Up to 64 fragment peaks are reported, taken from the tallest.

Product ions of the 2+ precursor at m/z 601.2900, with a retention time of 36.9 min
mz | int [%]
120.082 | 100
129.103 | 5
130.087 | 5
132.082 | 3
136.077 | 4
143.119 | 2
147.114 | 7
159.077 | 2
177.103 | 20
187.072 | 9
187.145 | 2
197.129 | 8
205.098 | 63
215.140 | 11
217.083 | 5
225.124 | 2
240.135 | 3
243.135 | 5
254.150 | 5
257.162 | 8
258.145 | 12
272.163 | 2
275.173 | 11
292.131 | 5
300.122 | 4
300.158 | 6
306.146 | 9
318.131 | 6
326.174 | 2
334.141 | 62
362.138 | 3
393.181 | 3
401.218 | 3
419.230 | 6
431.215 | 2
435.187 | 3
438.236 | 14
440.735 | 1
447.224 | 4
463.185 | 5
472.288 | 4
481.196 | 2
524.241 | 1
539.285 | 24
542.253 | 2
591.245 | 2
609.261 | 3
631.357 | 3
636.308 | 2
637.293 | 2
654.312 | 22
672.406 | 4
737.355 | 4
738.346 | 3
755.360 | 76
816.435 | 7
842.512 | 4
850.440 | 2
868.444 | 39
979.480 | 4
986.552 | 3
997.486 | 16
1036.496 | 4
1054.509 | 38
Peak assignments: 147.114 y1, 275.173 y2, 438.236 y3, 539.285 y4, 654.312 y5, 755.360 y6, 868.444 y7, 997.486 y8, 1054.509 y9, 205.098 b2, 334.141 b3, 447.224 b4, 129.103 y1-18, 130.087 y1-17, 257.162 y2-18, 258.145 y2-17, 737.355 y6-18, 850.440 y7-18, 979.480 y8-18, 1036.496 y9-18, 177.103 a2, 306.146 a3, 419.230 a4, 159.077 int(GE-28), 187.072 int(GE), 187.145 int(IT-28), 197.129 int(IT-18), 215.140 int(IT), 217.083 int(TD), 225.124 int(EI-18), 243.135 int(EI), 292.131 int(YQ), 300.122 int(TDT-18), 300.158 int(GEI), 318.131 int(TDT), 393.181 int(TYQ), 431.215 int(ITDT), 481.196 int(TDTY), 120.082 immonium F, 136.077 immonium Y
Proposed peptide: FGEITDTYQK, 0.99
Formula: C54H80N12O19; Calculated mass: 1200.5663 Da; Precursor error: -0.7 ppm; Share of listed intensity explained: 90%; Cleavages seen: 9 of 9; Protein's organism: Homo sapiens

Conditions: Species sampled: Homo sapiens. The digest was prepared with trypsin. Acquired with HCD fragmentation.